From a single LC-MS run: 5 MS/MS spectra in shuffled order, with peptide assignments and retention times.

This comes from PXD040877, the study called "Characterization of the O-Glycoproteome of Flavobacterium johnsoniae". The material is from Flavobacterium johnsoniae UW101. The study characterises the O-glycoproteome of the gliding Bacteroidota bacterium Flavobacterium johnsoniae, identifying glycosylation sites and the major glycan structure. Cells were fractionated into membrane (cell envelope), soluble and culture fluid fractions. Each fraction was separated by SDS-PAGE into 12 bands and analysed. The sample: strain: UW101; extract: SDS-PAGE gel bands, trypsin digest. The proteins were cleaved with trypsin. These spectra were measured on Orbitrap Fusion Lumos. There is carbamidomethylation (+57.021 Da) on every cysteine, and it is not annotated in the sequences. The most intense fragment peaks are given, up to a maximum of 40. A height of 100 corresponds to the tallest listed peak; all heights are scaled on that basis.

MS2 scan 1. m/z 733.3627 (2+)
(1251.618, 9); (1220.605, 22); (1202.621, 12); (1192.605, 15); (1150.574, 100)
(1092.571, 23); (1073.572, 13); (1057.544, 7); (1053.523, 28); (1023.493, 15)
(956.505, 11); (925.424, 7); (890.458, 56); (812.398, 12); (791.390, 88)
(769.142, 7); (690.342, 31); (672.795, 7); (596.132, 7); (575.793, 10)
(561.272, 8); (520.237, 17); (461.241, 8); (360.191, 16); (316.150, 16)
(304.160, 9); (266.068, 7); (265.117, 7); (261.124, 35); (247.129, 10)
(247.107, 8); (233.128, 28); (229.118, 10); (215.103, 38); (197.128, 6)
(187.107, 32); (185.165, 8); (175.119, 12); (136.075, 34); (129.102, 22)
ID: DVTPYVTGISEER (near certain)
Assignments: 136.075 is immonium Y; 175.119 is y1; 187.107 is a2; 215.103 is b2; 233.128 is int PY-CO; 261.124 is int PY; 304.160 is y2; 316.150 is b3; 360.191 is int PYV; 461.241 is int VTPY; 520.237 is y4; 575.793 is y10²⁺; 690.342 is y6; 791.390 is y7; 890.458 is y8; 1053.523 is y9; 1150.574 is y10; 1251.618 is y11
RT: 33.9 min

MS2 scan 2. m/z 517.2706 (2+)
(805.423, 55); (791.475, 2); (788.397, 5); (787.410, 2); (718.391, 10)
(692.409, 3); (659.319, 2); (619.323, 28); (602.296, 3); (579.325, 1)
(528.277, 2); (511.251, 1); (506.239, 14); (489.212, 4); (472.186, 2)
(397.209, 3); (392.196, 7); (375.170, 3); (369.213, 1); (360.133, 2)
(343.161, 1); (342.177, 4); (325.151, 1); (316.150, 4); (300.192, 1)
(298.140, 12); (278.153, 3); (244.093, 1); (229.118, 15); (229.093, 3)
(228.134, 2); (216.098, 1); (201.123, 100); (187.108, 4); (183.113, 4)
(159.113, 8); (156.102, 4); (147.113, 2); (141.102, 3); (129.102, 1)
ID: DISVINNMK (near certain)
Assignments: 129.102 is y1-H2O; 147.113 is y1; 159.113 is int SV-CO; 187.108 is int SV; 201.123 is a2; 228.134 is int IN; 229.093 is int NN; 229.118 is b2; 278.153 is y2; 298.140 is b3-H2O; 300.192 is int ISV; 316.150 is b3; 342.177 is int INN; 360.133 is int NNM; 375.170 is y3-NH3; 392.196 is y3; 397.209 is b4-H2O; 489.212 is y4-NH3; 506.239 is y4; 602.296 is y5-NH3; 619.323 is y5; 718.391 is y6; 787.410 is y7-H2O; 788.397 is y7-NH3; 805.423 is y7
RT: 31.1 min

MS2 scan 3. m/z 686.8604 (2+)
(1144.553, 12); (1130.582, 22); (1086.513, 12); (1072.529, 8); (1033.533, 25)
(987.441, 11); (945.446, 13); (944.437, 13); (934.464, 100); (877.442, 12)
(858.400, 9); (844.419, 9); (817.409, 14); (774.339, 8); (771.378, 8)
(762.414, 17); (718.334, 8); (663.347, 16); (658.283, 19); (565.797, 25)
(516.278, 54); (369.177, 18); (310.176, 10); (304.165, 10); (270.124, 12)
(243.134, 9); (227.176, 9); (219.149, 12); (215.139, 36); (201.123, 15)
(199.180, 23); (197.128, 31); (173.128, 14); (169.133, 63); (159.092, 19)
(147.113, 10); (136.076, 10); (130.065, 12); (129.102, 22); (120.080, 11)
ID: ELPVGDVFPNGTK (near certain)
Assignments: 120.080 is immonium F; 129.102 is y1-H2O; 147.113 is y1; 169.133 is int PV-CO; 197.128 is int PV; 215.139 is a2; 243.134 is b2; 369.177 is int PVGD; 516.278 is y5; 565.797 is y11²⁺; 663.347 is y6; 762.414 is y7; 877.442 is y8; 934.464 is y9; 1033.533 is y10; 1130.582 is y11
RT: 35.7 min

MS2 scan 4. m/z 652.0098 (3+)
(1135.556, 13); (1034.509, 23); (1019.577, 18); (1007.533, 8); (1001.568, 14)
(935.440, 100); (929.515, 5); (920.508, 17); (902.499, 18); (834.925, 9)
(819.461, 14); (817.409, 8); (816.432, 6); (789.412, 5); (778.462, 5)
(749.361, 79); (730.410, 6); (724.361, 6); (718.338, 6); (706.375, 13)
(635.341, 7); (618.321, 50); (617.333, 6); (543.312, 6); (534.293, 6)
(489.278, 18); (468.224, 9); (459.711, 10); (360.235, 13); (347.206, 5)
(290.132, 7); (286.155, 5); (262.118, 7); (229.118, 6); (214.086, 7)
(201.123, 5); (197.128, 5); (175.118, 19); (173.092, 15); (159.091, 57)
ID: TAIKEYLTVWMEEGKR (near certain)
Assignments: 159.091 is immonium W; 173.092 is b2; 175.118 is y1; 201.123 is int TV; 286.155 is int VW; 360.235 is y3; 459.711 is y7-NH3²⁺; 468.224 is y7²⁺; 489.278 is y4; 534.293 is int IKEY; 543.312 is b5; 618.321 is y5; 706.375 is b6; 724.361 is b12-H2O²⁺; 749.361 is y6; 819.461 is b7; 834.925 is y13²⁺; 902.499 is b8-H2O; 920.508 is b8; 935.440 is y7; 1001.568 is b9-H2O; 1019.577 is b9; 1034.509 is y8; 1135.556 is y9
RT: 36.9 min

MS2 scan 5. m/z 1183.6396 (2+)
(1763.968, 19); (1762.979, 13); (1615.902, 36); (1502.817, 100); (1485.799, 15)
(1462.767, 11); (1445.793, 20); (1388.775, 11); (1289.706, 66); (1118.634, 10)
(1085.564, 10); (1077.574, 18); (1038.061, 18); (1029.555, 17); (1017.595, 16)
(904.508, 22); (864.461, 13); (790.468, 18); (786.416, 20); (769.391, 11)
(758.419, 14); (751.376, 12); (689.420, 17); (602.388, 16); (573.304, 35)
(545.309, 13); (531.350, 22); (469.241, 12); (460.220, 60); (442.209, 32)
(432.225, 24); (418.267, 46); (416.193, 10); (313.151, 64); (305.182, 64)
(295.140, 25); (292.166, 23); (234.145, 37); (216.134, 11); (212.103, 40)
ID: YKPNTFIGGVGNTLNTSALIASK (near certain)
Assignments: 212.103 is int PN; 216.134 is y2-H2O; 234.145 is y2; 292.166 is b2; 295.140 is int PNT-H2O; 305.182 is y3; 313.151 is int PNT; 418.267 is y4; 460.220 is int PNTF; 531.350 is y5; 573.304 is int PNTFI; 602.388 is y6; 689.420 is y7; 751.376 is b6; 790.468 is y8; 864.461 is b7; 904.508 is y9; 1017.595 is y10; 1029.555 is y21-NH3²⁺; 1038.061 is y21²⁺; 1077.574 is b10; 1118.634 is y11; 1289.706 is y13; 1388.775 is y14; 1445.793 is y15; 1462.767 is b14; 1485.799 is y16-NH3; 1502.817 is y16; 1615.902 is y17; 1762.979 is y18; 1763.968 is y18+i
RT: 37.6 min